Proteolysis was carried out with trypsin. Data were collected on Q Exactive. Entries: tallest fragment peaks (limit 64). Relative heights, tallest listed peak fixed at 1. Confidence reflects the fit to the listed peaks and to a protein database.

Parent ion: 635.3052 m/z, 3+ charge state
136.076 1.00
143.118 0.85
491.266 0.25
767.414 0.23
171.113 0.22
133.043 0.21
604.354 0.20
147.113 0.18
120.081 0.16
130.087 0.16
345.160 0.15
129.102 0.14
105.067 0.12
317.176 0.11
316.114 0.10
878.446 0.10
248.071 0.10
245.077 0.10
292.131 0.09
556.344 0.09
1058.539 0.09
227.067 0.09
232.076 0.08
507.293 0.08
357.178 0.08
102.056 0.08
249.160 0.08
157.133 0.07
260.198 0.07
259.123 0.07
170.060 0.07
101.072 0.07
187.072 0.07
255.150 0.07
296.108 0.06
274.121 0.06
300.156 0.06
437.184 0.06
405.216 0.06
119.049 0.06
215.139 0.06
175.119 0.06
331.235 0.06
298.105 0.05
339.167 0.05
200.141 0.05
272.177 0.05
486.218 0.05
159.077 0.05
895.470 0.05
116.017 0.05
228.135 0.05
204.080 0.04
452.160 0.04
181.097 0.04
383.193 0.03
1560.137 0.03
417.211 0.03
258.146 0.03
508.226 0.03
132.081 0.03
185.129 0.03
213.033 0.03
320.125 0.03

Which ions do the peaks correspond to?
147.113 → y1
260.198 → y2
331.235 → y3
491.266 → y4
604.354 → y5
767.414 → y6
895.470 → y7
1058.539 → y8
171.113 → b2
300.156 → b3
486.218 → b5
129.102 → y1-H2O
130.087 → y1-NH3
878.446 → y7-NH3
143.118 → a2
157.133 → int(AL-CO)
159.077 → int(DA-CO)
185.129 → int(AL)
187.072 → int(DA)
204.080 → int(C(cam)A-CO)
227.067 → int(ED-H2O)
232.076 → int(C(cam)A)
245.077 → int(ED)
248.071 → int(SC(cam))
274.121 → int(LC(cam))
292.131 → int(YQ)
298.105 → int(EDA-H2O)
316.114 → int(EDA)
345.160 → int(LC(cam)A)
405.216 → int(QYL)
437.184 → int(YLC(cam))
452.160 → int(C(cam)YQ)
508.226 → int(YLC(cam)A)
101.072 → Q immonium
102.056 → E immonium
133.043 → C(cam) immonium
136.076 → Y immonium

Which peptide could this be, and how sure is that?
{"GIEDALSC(cam)YQYLC(cam)ALK": "99%"}